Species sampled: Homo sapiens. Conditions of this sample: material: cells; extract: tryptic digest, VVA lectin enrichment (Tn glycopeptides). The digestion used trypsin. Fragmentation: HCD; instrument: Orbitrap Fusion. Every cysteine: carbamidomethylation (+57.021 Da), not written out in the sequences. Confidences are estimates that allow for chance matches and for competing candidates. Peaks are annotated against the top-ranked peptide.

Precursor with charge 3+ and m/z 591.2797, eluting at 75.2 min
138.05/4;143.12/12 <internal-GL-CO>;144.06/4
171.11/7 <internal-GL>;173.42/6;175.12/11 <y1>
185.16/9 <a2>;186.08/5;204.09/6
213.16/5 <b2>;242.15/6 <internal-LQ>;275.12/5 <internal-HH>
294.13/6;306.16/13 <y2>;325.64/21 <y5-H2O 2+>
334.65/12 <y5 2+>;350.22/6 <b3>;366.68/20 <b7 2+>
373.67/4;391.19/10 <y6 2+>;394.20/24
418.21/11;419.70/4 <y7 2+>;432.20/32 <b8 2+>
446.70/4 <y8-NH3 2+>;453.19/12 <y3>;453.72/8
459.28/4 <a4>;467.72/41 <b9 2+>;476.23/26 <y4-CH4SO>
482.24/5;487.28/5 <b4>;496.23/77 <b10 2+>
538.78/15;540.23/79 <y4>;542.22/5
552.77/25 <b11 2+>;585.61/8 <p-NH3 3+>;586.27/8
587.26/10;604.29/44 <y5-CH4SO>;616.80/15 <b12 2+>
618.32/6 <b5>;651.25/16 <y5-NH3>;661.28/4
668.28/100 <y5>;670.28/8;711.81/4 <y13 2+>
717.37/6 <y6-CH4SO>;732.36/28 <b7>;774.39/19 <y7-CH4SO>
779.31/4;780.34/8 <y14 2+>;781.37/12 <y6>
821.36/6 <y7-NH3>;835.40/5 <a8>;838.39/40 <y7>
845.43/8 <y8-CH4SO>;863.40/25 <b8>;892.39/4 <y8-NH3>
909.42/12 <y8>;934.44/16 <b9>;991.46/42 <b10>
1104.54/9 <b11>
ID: VLHHMGGMAGLQSM(ox)MR
Probability correct: 80%
Not ruled out: VLHHMGGMAGLQSMM(ox)R 20%